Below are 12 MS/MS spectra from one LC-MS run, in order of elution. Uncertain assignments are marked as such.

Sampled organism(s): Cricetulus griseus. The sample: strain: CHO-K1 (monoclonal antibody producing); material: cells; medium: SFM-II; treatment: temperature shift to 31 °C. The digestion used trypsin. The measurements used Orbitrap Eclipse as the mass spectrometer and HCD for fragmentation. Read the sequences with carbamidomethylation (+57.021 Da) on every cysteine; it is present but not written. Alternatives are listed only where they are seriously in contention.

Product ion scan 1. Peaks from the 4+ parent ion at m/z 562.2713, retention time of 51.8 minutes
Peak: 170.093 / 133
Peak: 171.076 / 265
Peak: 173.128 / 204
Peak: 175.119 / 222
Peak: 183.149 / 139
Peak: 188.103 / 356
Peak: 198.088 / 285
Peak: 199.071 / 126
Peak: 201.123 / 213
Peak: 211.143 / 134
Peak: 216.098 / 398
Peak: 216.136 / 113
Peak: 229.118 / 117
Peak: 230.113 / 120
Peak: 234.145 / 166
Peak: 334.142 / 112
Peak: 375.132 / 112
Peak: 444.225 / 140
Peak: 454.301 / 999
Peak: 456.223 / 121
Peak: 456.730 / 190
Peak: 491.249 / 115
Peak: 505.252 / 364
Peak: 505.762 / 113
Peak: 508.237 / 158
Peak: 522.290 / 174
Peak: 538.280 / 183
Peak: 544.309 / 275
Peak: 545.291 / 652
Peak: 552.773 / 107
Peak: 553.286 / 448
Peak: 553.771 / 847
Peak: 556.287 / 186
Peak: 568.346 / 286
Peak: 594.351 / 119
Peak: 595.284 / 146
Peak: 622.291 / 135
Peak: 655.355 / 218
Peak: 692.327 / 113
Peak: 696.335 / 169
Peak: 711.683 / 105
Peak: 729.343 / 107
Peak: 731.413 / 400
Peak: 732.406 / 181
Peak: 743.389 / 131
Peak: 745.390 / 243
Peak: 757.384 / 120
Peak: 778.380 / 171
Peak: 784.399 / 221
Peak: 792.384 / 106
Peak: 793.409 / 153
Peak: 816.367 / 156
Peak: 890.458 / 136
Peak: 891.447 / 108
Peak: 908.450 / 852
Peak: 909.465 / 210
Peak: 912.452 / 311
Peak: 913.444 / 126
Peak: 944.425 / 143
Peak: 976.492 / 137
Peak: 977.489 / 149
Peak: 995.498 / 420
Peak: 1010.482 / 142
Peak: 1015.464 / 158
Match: RNPSTVEAFDLAQSNSEHSR at M+1 - 90%
Mods: none; Formula: C92H145N31O35; Calculated monoisotopic mass: 2244.0519 Da; Precursor neutral mass: 2245.056 Da (M+1 peak)
Fragment assignments:
  175.119 y1
  784.399 b7
  655.355 b6
  556.287 b5
  538.280 b5-H2O
  1015.464 y9
  508.237 y9++
  816.367 y7
  944.425 y8
  622.291 y11++

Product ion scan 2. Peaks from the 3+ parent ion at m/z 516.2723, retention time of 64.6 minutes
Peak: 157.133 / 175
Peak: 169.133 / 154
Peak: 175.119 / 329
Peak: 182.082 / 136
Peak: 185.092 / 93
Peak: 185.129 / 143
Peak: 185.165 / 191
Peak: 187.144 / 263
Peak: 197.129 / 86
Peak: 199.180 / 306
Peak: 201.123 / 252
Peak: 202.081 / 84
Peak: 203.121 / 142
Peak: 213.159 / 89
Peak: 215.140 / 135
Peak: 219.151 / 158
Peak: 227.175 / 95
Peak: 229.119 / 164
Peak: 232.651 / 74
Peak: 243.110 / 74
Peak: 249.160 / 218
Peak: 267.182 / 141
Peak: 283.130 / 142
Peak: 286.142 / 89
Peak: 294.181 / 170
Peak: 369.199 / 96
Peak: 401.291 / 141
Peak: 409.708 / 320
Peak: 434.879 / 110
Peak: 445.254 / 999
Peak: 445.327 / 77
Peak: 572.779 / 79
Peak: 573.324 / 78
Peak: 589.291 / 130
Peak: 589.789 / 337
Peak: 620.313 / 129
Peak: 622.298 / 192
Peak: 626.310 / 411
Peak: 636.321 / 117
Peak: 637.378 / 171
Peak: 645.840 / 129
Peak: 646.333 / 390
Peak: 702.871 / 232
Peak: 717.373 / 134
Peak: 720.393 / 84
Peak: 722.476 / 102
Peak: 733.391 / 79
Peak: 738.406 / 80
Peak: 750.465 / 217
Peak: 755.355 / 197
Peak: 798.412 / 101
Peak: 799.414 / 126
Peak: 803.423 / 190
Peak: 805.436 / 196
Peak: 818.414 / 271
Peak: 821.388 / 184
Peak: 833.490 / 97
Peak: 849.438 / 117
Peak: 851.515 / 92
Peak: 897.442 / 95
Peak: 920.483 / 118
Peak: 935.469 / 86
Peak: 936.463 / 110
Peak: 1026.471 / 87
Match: AALLNQHYQVN[+0.9840]FK - 30%; AALLN[+0.9840]QHYQVNFK - 25%; AALLNQHYQ[+0.9840]VNFK - 10%; AALLNQ[+0.9840]HYQVNFK - 5%; other - 30%
Positional isomers that this scan does not fully resolve.
Precursor neutral mass: 1545.795 Da
Fragment assignments (best match):
  646.333 y10++
  589.789 y9++
  702.871 y11++
  294.181 y2
  799.414 y6
  936.463 y7
  738.406 y12++

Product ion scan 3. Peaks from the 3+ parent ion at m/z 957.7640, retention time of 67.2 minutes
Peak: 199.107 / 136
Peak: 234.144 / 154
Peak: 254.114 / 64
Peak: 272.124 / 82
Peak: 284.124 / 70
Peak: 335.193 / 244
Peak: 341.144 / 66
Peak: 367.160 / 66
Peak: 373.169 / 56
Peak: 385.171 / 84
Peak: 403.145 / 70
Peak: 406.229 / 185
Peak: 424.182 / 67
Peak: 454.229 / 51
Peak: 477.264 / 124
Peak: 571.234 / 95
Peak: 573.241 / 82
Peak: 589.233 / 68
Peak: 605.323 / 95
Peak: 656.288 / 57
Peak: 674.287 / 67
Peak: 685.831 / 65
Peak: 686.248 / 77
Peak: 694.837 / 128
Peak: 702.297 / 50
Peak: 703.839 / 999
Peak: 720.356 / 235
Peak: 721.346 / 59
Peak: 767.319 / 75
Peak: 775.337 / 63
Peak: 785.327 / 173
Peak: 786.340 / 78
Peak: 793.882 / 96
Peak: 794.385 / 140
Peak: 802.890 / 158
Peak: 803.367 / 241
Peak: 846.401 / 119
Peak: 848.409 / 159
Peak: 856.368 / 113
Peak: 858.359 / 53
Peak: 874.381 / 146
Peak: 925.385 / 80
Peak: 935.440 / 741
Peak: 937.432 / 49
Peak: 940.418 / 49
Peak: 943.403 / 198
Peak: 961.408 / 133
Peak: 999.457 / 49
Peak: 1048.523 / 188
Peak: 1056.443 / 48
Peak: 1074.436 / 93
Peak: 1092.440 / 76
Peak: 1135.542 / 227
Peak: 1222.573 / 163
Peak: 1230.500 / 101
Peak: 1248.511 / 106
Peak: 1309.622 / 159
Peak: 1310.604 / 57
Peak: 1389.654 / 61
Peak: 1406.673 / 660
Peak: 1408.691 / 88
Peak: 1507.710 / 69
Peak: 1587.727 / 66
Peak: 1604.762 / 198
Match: EATTGEDVASMSSPTPSSSLSQDQAATSK at M+1 - 99%
Mods: none; Formula: C114H188N32O52S; Calculated monoisotopic mass: 2869.2771 Da; Precursor neutral mass: 2870.270 Da (M+1 peak)
Fragment assignments:
  703.839 y14++
  935.440 y9
  1406.673 y14
  335.193 y3
  720.356 y7
  1135.542 y11
  943.403 b10-H2O
  1604.762 y16
  1048.523 y10
  406.229 y4
  785.327 b8-H2O
  1222.573 y12
  848.409 y8
  1309.622 y13
  802.890 y16++
  234.144 y2
  874.381 b9
  794.385 y16-NH3++
  199.107 int. PT
  961.408 b10
  694.837 y14-H2O++
  477.264 y5
  846.401 y17++
  856.368 b9-H2O
  1248.511 b13-H2O
  793.882 y16-H2O++
  605.323 y6
  571.234 b6-H2O
  1074.436 b11-H2O
  385.171 b4-H2O
  272.124 int. SSP
  1092.440 b11
  403.145 int. TGED
  284.124 b3-H2O
  1507.710 y15
  1587.727 y16-NH3
  254.114 int. SSP-H2O
  1389.654 y14-NH3
  373.169 int. DVAS

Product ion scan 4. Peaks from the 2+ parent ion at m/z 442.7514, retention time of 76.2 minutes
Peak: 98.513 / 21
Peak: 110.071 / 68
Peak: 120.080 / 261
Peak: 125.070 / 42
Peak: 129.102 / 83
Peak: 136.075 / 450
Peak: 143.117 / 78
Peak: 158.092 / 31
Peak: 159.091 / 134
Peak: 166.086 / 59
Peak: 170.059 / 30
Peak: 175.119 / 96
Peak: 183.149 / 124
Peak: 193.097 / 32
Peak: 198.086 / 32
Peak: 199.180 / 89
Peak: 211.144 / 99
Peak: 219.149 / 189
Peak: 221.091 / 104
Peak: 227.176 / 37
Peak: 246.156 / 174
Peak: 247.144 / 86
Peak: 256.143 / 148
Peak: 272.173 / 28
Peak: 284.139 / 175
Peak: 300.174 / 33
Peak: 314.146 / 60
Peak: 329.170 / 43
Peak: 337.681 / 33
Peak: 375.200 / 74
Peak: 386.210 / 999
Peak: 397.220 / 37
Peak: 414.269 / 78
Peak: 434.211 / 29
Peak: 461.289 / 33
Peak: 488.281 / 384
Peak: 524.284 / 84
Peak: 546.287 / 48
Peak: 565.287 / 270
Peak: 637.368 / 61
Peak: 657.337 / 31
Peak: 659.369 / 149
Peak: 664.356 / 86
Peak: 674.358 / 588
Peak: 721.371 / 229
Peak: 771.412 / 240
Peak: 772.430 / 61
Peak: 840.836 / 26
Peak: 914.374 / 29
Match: LPWLEAR - 99%
Mods: none; Formula: C42H65N11O10; Calculated monoisotopic mass: 883.4916 Da; Mass error: -3.8 ppm; Precursor neutral mass: 883.488 Da; Termini: one end was not made by the enzyme
Fragment assignments:
  386.210 y6++
  674.358 y5
  488.281 y4
  771.412 y6
  284.139 int. PW
  246.156 y2
  256.143 int. PW-CO
  159.091 W immonium
  183.149 a2
  211.144 b2
  175.119 y1
  375.200 y3
  329.170 y5-NH3++
  397.220 b3
  337.681 y5++
  158.092 y1-NH3
  657.337 y5-NH3

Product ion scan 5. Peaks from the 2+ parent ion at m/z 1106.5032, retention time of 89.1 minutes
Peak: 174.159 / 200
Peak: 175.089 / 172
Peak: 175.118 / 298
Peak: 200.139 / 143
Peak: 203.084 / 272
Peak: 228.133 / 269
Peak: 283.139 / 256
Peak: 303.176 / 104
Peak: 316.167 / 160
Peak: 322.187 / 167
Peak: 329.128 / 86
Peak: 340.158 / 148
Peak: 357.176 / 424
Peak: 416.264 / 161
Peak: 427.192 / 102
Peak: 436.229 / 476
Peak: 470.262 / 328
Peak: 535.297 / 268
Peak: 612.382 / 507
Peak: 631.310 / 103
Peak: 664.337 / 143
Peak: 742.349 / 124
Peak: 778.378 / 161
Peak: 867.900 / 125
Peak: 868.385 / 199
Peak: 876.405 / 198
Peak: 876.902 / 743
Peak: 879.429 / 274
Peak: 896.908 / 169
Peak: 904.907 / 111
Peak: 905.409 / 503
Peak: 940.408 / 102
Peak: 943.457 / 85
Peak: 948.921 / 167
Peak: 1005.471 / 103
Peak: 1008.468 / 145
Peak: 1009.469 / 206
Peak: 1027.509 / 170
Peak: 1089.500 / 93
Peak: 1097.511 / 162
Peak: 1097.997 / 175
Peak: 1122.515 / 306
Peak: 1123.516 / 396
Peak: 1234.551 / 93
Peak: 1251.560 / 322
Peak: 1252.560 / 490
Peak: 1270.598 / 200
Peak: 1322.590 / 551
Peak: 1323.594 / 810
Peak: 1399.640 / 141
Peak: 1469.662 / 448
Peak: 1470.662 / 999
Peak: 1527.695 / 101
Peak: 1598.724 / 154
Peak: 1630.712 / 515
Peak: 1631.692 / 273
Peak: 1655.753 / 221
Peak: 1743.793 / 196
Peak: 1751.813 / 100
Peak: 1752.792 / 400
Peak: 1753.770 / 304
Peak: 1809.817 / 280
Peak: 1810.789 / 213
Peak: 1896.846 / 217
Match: AMLSGPGQFAEN[+0.9840]ETNEVNFR - 85%; AMLSGPGQ[+0.9840]FAENETNEVNFR - 5%
Positional isomers that this scan does not fully resolve.
Mods: deamidation on N12; Formula: C94H142N26O34S; Calculated monoisotopic mass: 2210.9902 Da; Mass error: +0.7 ppm; Precursor neutral mass: 2210.992 Da
Fragment assignments (best match):
  1470.662 y12
  1323.594 y11
  876.902 y15++
  905.409 y16++
  1252.560 y10
  436.229 y3
  1752.792 y15
  1123.516 y9
  175.118 y1
  1809.817 y16
  879.429 y7
  203.084 b2
  535.297 y4
  283.139 int. PGQ
  1655.753 y14
  1896.846 y17
  868.385 y15-NH3++
  1097.997 prec-NH3++
  175.089 a2
  896.908 y16-NH3++
  948.921 y17++
  322.187 y2
  1097.511 prec-H2O++
  778.378 y6
  316.167 b3
  1598.724 y13
  1008.468 y8
  664.337 y5
  867.900 y15-H2O++
  742.349 b8
  1005.471 y18++
  940.408 y17-NH3++
  1089.500 b11
  1234.551 y10-H2O

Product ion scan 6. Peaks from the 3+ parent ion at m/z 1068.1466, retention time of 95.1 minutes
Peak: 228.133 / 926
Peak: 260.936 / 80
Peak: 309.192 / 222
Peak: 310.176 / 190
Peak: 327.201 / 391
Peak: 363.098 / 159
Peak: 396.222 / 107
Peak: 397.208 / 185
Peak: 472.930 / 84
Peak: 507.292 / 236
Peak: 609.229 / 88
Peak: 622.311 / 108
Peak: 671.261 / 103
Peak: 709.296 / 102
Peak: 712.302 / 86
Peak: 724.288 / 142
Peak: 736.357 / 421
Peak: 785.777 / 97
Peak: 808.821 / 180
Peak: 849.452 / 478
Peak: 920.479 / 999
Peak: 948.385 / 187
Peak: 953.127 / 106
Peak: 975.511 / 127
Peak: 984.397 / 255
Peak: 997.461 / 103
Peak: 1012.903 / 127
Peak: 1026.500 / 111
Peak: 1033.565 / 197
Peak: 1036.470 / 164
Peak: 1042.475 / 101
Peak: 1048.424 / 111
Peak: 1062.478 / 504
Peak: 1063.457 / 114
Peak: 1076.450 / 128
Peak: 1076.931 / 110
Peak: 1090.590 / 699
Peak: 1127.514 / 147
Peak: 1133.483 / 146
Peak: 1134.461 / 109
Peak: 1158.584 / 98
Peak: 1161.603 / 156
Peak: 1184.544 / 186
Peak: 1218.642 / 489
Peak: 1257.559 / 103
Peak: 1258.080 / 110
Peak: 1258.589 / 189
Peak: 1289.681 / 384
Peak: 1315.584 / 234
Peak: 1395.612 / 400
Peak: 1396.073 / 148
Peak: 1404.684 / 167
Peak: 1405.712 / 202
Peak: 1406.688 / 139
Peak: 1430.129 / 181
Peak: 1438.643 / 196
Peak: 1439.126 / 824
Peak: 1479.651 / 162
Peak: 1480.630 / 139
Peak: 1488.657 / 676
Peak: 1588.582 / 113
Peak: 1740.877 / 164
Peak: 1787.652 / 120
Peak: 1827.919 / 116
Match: QVVSCDFNSDSHSSTFDAGAGIALNDNFVK - 90%
Mods: only the fixed ones; Formula: C136H204N38O50S; Calculated monoisotopic mass: 3201.4309 Da; Mass error: -4.0 ppm; Precursor neutral mass: 3201.418 Da; Termini: one end was not made by the enzyme
Fragment assignments:
  920.479 y8
  228.133 b2
  1090.590 y10
  1062.478 prec-NH3+++
  1218.642 y12
  849.452 y7
  736.357 y6
  327.201 b3
  1289.681 y13
  984.397 b18-NH3++
  507.292 y4
  309.192 b3-H2O
  1033.565 y9
  1438.643 y27++
  310.176 b3-NH3
  948.385 b17-H2O++
  397.208 b4-NH3
  1430.129 y27-NH3++
  1404.684 y14
  1479.651 y28-NH3++
  363.098 int. SCD
  1133.483 b22-NH3++
  1076.450 b21-H2O++
  1012.903 b19-NH3++
  1048.424 b20-NH3++
  1076.931 b21-NH3++
  1134.461 b10-H2O
  622.311 y5
  396.222 b4-H2O
  1257.559 y24++

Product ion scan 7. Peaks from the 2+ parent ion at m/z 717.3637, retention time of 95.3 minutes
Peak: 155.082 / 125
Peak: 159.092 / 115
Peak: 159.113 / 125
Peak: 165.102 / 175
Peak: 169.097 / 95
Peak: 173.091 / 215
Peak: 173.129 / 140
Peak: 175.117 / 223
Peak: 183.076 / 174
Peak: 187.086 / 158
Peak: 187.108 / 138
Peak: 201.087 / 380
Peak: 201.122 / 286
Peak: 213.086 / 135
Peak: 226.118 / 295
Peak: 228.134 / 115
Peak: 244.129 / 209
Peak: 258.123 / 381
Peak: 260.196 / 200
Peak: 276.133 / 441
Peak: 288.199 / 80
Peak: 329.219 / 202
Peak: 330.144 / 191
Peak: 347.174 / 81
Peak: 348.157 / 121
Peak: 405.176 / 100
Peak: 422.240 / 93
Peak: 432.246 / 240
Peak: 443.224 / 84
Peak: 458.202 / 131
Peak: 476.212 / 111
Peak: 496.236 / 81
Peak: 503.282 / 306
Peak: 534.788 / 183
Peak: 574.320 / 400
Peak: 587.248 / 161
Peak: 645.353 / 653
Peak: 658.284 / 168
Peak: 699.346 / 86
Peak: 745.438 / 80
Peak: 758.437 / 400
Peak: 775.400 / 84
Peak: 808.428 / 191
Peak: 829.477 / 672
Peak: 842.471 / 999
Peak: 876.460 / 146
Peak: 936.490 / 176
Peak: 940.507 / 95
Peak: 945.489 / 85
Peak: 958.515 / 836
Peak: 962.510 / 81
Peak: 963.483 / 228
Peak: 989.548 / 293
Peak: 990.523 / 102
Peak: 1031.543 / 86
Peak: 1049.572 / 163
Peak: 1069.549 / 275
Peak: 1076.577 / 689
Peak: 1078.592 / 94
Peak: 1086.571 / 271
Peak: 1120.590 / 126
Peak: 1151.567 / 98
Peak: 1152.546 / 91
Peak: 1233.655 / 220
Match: EAFQEALAAAGDKL - 99%
Mods: none; Formula: C63H100N16O22; Calculated monoisotopic mass: 1432.7198 Da; Mass error: -4.9 ppm; Precursor neutral mass: 1432.713 Da; Termini: one end was not made by the enzyme
Fragment assignments:
  958.515 y10
  829.477 y9
  645.353 y7
  276.133 int. FQ
  574.320 y6
  758.437 y8
  201.087 b2
  503.282 y5
  1069.549 y11-NH3
  1086.571 y11
  432.246 y4
  1233.655 y12
  173.091 a2
  244.129 int. DK
  260.196 y2
  330.144 b3-H2O
  534.788 y11-H2O++
  183.076 b2-H2O
  658.284 b6-H2O
  587.248 b5-H2O
  458.202 b4-H2O
  348.157 b3
  476.212 b4
  405.176 int. FQE
  940.507 y10-H2O

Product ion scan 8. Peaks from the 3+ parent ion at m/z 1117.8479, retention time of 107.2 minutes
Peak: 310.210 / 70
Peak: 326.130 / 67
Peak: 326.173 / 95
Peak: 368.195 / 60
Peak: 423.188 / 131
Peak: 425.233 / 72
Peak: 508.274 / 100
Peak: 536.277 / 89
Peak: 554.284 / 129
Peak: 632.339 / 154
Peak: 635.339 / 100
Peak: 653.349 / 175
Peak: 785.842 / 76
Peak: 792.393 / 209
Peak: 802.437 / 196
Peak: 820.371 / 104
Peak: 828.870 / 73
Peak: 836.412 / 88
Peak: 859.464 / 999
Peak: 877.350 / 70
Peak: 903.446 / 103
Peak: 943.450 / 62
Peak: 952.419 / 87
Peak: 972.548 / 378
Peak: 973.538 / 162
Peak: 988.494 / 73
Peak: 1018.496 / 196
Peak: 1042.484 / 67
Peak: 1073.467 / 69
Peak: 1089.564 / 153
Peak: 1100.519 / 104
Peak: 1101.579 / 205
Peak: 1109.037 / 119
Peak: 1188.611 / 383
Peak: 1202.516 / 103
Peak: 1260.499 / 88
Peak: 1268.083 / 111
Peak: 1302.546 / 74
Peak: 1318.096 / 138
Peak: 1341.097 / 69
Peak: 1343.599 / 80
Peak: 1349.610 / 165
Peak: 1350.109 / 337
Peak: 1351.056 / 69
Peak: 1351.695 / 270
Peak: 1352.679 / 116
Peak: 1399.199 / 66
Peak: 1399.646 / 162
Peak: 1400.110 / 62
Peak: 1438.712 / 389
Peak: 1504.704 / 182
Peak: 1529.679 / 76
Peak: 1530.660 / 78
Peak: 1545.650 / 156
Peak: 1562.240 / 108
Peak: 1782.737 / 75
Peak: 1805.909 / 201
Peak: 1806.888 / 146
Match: EVDPLVYNM[+15.9949]SHEDPGNVSYSEIGGLSEQIR at M+1 - 55%; EVDPLVYNM[+15.9949]SHEDPGN[+0.9840]VSYSEIGGLSEQIR - 20%; EVDPLVYN[+0.9840]M[+15.9949]SHEDPGNVSYSEIGGLSEQIR - 5%; other - 20%
Precursor neutral mass: 3350.522 Da (M+1 peak)
Fragment assignments (best match):
  859.464 y8
  1438.712 y13
  1188.611 y11
  972.548 y9
  1350.109 y24++ isotope
  1351.695 y12
  1101.579 y10
  1805.909 y17
  802.437 y7
  653.349 b6
  1349.610 y24++
  1545.650 b13
  632.339 y5
  423.188 b4-H2O
  554.284 b5
  1268.083 y23++
  1100.519 b10-CH4SO
  903.446 y17++
  635.339 b6-H2O
  326.173 int. DPL
  536.277 b5-H2O
  310.210 int. PLV
  1073.467 b19-NH3++
  1341.097 y24-NH3++
  326.130 b3-H2O
  368.195 int. PGNV

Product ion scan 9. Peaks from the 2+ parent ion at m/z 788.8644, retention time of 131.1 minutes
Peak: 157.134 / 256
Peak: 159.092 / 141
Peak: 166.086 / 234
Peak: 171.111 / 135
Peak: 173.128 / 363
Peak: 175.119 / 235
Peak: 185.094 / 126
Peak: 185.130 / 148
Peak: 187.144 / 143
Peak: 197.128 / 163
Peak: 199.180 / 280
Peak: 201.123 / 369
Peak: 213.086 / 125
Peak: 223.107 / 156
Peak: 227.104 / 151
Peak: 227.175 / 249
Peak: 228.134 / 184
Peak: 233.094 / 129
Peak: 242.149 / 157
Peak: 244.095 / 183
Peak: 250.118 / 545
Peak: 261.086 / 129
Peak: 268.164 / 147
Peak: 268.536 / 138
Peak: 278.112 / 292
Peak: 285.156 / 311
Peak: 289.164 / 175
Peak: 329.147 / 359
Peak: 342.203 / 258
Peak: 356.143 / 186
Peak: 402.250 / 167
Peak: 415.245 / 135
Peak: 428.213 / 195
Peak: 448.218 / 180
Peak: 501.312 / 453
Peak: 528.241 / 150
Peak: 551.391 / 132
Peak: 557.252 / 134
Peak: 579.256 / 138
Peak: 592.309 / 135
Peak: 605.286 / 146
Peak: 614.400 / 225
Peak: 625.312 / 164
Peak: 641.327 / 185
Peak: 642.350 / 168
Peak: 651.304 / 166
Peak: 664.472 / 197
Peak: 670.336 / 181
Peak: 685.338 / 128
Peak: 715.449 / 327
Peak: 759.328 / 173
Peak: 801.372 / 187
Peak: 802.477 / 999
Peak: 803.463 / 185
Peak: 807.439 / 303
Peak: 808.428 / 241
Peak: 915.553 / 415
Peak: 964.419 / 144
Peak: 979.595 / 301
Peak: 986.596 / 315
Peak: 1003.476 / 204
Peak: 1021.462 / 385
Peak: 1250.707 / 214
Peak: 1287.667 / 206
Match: IAQDLEMYGINYF - 85%; other - 15%
Mods: none; Formula: C73H105N15O22S; Calculated monoisotopic mass: 1575.7279 Da; Mass error: -8.7 ppm; Precursor neutral mass: 1575.714 Da; Termini: one end was not made by the enzyme
Fragment assignments:
  1021.462 b9
  329.147 y2
  157.134 a2
  166.086 y1
  428.213 b4
  801.372 b7
  670.336 b6
  759.328 y6-NH3
  185.130 b2

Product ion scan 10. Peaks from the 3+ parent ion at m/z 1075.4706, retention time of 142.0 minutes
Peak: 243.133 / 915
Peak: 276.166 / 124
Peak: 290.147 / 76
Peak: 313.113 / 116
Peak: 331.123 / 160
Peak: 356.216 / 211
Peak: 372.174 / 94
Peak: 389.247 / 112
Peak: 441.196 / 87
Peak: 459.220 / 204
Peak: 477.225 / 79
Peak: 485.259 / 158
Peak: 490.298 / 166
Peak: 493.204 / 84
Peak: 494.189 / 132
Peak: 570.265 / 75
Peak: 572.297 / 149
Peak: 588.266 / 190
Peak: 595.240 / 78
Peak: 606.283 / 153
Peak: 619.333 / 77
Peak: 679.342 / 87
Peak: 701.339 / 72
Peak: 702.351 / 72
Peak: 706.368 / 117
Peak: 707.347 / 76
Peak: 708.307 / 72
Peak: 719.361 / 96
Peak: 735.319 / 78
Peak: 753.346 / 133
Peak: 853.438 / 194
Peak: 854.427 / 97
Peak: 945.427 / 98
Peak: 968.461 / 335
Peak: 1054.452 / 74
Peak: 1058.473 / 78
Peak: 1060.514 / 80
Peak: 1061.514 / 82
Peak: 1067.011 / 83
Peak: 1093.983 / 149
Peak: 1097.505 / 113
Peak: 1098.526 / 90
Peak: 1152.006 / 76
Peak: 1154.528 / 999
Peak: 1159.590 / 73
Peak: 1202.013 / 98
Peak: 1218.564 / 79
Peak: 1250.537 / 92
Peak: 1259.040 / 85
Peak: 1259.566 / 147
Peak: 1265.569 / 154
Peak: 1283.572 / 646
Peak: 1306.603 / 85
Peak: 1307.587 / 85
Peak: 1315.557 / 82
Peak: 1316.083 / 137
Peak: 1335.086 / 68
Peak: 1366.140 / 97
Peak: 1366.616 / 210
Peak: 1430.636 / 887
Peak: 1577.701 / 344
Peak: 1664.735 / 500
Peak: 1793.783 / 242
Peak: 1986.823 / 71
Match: DTNYTLNTDSLDW[+31.9898]ALYDHLM[+15.9949]DFLEDR - 35%; other - 65%
Precursor neutral mass: 3223.390 Da
Fragment assignments:
  331.123 b3
  1093.983 y17++
  494.189 b4
  313.113 b3-H2O
  1202.013 y19++
  1366.140 y22++
  1250.537 y20-NH3++
  679.342 y5
  1259.040 y20++
  1306.603 y21-H2O++
  595.240 b5
  735.319 y11++
  290.147 y2
  708.307 b6
  1986.823 y15

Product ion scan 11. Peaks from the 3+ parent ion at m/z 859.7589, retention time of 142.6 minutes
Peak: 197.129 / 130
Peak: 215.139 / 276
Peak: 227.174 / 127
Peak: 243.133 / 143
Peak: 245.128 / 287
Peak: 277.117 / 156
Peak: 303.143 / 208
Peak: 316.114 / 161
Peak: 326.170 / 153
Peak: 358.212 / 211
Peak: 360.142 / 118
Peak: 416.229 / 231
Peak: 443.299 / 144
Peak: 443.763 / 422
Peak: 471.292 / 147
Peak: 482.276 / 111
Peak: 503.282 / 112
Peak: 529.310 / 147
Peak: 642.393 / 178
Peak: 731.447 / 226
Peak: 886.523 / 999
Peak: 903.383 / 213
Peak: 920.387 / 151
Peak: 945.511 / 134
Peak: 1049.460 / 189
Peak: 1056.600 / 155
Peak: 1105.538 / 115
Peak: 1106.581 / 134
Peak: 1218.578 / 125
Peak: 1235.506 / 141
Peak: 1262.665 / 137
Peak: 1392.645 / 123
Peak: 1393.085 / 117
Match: EITFENGEELTEEGLPFLILFH - 90%
Mods: none; Formula: C120H177N25O38; Calculated monoisotopic mass: 2576.2686 Da; Mass error: -5.3 ppm; Precursor neutral mass: 2576.255 Da; Termini: one end was not made by the enzyme
Fragment assignments:
  886.523 y7
  443.763 y7++
  245.128 int. PF
  215.139 a2
  416.229 y3
  731.447 int. PFLILF
  903.383 b8-NH3
  358.212 int. LPF
  303.143 y2
  1049.460 b9
  642.393 y5
  316.114 int. GEE
  277.117 int. FE
  326.170 b3-H2O
  920.387 b8
  471.292 int. LPFL
  529.310 y4
  243.133 b2
  227.174 int. LI
  360.142 int. TEE

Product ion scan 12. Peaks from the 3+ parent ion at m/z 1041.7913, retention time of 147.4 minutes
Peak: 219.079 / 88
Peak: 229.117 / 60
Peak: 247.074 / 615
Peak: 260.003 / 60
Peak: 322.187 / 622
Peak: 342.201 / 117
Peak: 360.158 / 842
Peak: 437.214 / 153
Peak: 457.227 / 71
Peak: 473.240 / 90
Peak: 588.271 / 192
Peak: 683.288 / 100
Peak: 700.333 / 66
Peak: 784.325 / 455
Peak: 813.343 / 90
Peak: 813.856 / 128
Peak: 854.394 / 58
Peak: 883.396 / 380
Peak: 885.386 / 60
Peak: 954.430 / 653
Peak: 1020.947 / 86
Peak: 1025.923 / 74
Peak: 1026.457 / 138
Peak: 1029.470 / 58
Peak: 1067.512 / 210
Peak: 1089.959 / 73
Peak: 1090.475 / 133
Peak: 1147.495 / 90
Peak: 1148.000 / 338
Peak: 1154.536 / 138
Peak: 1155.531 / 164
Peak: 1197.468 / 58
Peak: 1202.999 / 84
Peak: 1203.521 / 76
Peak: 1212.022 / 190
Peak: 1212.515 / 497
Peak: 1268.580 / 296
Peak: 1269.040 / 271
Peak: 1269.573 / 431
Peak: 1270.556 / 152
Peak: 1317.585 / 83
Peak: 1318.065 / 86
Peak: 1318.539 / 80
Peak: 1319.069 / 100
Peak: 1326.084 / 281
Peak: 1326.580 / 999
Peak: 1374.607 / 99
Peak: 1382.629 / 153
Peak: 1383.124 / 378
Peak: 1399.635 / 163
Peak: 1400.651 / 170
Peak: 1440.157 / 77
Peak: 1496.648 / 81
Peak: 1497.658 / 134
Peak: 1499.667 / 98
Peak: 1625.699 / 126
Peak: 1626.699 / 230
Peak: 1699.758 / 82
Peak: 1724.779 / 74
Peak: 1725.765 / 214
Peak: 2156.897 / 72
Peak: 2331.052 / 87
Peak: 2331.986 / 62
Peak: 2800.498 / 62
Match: MDLIDLEDETIDAEVMNSLAVTMDDFR plus a sodium ion in place of a proton (+21.982 Da), site not determined - 90%
Precursor neutral mass: 3122.352 Da
Fragment assignments:
  360.158 b3
  954.430 y8
  322.187 y2
  247.074 b2
  1212.515 y21++ isotope
  784.325 y6
  1269.573 y11 isotope
  883.396 y7
  1383.124 y24++ isotope
  1268.580 y11
  1326.084 y23++
  1626.699 b14 isotope
  1067.512 y9
  588.271 b5
  1212.022 y21++
  1155.531 y10 isotope
  1399.635 y12
  1382.629 y24++
  437.214 y3
  1154.536 y10
  1497.658 b13 isotope
  1625.699 b14
  342.201 int. DLI
  683.288 y5
  473.240 b4
  1147.495 y20++
  219.079 a2
  1202.999 y21-H2O++
  1317.585 y23-NH3++
  1496.648 b13
  1203.521 y21-NH3++
  1724.779 b15
  457.227 int. DLID
  700.333 y12++
  229.117 int. DL